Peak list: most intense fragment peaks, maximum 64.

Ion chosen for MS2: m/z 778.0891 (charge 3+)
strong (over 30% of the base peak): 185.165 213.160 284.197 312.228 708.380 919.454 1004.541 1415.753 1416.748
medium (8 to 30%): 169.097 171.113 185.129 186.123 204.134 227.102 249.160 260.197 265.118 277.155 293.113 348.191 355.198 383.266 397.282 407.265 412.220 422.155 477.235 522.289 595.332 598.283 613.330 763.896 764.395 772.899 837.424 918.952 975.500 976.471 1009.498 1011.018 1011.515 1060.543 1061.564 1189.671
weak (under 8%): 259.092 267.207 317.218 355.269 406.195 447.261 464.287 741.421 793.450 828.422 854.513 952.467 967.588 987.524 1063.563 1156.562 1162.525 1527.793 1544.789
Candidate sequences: {"VLVALYEEPEK[+57.0215]PNSALDFLK": 0.75, "something unlisted": 0.25}
Assigned peaks: 213.160 (b2), 185.165 (a2), 1004.541 (y9), 708.380 (y12^2), 1416.748 (y12 iso1), 1415.753 (y12), 284.197 (int(LVA)), 919.454 (y15^2 iso1), 312.228 (b3), 293.113 (int(YE)), 918.952 (y15^2), 412.220 (int(PEK[+57.0215])), 1011.515 (y17^2 iso1), 764.395 (y13-NH3^2), 763.896 (y13-H2O^2), 383.266 (b4), 407.265 (y3), 227.102 (int(EP)), 422.155 (int(YEE)), 837.424 (y14^2), 595.332 (y10^2), 397.282 (int(LVAL)), 249.160 (int(LY-CO)), 1060.543 (y18^2), 171.113 (int(VA)), 598.283 (int(PNSALD)), 277.155 (int(LY)), 204.134 (y3^2), 1011.018 (y17^2), 1189.671 (y10), 975.500 (y16^2), 522.289 (y4), 265.118 (int(YE-CO)), 260.197 (y2), 185.129 (int(AL)), 772.899 (y13^2), 477.235 (int(ALYE)), 348.191 (int(ALY)), 1544.789 (y13), 828.422 (y14-H2O^2), 355.269 (a4), 987.524 (y9-NH3), 447.261 (int(VALY)), 406.195 (int(LYE)), 793.450 (y7), 259.092 (int(EE))

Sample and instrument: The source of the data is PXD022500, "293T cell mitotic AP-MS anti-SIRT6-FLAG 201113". This sample is of Homo sapiens origin. Sample details: strain: HEK293T; material: cells; treatment: paclitaxel (mitotic arrest); time: mitosis; medium: DMEM with 10% fetal bovine serum; extract: anti-FLAG immunoprecipitation, in-gel digest. The peptides come from proteins digested with trypsin. The measurements used Q Exactive HF as the mass spectrometer and HCD for fragmentation.